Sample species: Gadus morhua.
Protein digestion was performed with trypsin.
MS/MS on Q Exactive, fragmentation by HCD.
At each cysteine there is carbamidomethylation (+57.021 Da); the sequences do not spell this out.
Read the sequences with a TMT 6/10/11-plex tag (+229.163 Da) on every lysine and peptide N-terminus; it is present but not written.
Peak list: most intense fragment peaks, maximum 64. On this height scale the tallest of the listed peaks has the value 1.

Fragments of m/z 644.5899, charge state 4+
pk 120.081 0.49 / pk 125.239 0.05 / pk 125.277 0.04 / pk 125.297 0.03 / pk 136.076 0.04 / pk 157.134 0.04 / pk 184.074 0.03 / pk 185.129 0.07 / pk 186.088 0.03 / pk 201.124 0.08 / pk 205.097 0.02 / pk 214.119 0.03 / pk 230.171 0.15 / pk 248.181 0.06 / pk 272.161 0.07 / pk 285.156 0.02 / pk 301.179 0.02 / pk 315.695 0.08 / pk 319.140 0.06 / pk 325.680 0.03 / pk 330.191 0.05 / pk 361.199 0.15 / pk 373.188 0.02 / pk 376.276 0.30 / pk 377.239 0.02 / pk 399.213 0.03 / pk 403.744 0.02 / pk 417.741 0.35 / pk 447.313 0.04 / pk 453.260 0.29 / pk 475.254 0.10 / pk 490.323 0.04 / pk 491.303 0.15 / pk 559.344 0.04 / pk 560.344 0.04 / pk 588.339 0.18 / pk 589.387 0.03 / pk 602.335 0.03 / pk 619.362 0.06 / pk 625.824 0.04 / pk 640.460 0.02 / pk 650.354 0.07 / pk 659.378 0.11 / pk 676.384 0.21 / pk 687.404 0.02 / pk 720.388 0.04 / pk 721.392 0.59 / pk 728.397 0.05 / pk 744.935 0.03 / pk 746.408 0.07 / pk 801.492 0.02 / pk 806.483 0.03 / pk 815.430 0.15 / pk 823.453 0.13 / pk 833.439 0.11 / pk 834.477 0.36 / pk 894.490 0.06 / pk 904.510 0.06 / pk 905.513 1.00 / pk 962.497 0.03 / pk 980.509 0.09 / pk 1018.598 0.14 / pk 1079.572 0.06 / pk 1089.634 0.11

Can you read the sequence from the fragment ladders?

Neutral precursor mass: 2574.330 Da, from m/z 644.5899 at charge 4+.

With water plus a proton (19.018) as the starting point, the y ladder from the C-terminus reads:
y1 376.276: +357.258 = K(+229.16)
y2 491.303: +115.027 = D
y3 619.362: +128.059 = Q
y4 676.384: +57.022 = G
y5 823.453: +147.069 = F
y6 894.490: +71.037 = A
Step from the final y ion to the whole peptide (MH+): 1680.85 = an open gap

Starting from a proton (1.007), the b series reads from the N-terminus:
b2 475.254: +474.247 = possibly M + N, after taking off the terminal +229.16 (order not shown)
b3 588.339: +113.085 = L/I
b4 659.378: +71.039 = A
b5 746.408: +87.030 = S
b6 833.439: +87.031 = S
b7 980.509: +147.070 = F
b8 1079.572: +99.063 = V

Across the two ladders, b 1079.572 to the complement of y 894.490: 602.28 = an open gap

That gives <474.247>LASSFV<602.28>AFGQDK; these steps do not settle the rest. Mass does not tell L from I, so L stands for either.

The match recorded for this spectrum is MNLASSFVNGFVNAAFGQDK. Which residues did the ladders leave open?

- (tmt)-MN: calculated 474.246, observed 474.247
- NGFVNA: calculated 602.281, observed 602.28
Calculated mass 2574.331 Da; observed 2574.330 Da.

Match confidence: 0.99
Fragment ions: imm(F) at 120.081 | y1 at 376.276 | y4 at 676.384 | b3 at 588.339 | tag ion at 230.171 | y2 at 491.303 | b6-H2O at 815.430 | y5 at 823.453 | b6 at 833.439 | b4 at 659.378 | b2 at 475.254 | b7 at 980.509 | b5 at 746.408 | int LAS at 272.161 | y6 at 894.490 | b8 at 1079.572 | y3 at 619.362 | int NGF at 319.140 | b5-H2O at 728.397 | a3 at 560.344 | y3-NH3 at 602.335 | b7-H2O at 962.497 | y3-H2O++ at 301.179 | int VNA at 285.156